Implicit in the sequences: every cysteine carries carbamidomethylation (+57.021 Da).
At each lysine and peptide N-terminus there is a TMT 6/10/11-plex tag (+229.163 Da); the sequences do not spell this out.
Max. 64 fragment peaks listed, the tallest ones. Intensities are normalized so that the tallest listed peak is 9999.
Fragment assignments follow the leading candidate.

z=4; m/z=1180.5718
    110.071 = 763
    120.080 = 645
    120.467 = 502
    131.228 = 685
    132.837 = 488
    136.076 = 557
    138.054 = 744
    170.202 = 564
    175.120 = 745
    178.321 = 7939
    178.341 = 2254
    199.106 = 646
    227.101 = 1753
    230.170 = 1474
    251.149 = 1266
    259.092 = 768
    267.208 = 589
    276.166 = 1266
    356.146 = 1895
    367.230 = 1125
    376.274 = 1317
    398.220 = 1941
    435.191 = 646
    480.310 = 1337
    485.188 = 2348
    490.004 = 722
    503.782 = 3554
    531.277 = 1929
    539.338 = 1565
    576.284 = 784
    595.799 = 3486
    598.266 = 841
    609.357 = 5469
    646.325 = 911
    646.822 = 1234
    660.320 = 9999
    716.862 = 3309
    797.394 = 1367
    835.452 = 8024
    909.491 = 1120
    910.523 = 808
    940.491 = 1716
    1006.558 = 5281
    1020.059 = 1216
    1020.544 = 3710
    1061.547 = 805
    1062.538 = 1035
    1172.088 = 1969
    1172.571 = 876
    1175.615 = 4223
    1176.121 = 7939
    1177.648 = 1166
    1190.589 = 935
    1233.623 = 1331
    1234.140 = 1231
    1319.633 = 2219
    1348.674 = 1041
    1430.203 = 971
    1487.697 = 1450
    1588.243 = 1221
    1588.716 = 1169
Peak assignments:
y1 +K: 376.274
y2 +Y: 539.338
y6: 1006.558
y6(2+): 503.782
y18(2+): 1175.615
b1 +H: 367.230
b2 +L: 480.310
b3 +E: 609.357
b5 +PE: 835.452
b7 +PE: 1061.547
b7(2+): 531.277
b8 +E: 1190.589
b8(2+): 595.799
b9 +E: 1319.633
b9(2+): 660.320
b10(2+) +I: 716.862
y4-NH3(2+): 398.220
b8-H2O: 1172.571
int(EP-CO): 199.106
int(EP): 227.101
int(EE): 259.092
int(EPE): 356.146
int(EPEE): 485.188
immonium H: 110.071
immonium Y: 136.076
whole tag: 230.170
y18(2+) iso1: 1176.121
Top candidate: HLEPEPEEEIIAEDYDDDPVDYEATRLEGLPPSWYK picked at isotope +1, medium
Measured neutral mass: 4718.258 Da (M+1 peak)

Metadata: Species: Homo sapiens. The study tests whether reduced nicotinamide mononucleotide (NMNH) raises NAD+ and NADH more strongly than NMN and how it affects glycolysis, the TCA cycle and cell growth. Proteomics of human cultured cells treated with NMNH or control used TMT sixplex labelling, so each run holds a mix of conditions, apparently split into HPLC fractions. Sample conditions: material: cultured cells. Protein cleavage by trypsin. Instrument and fragmentation method: Orbitrap Fusion Lumos, HCD.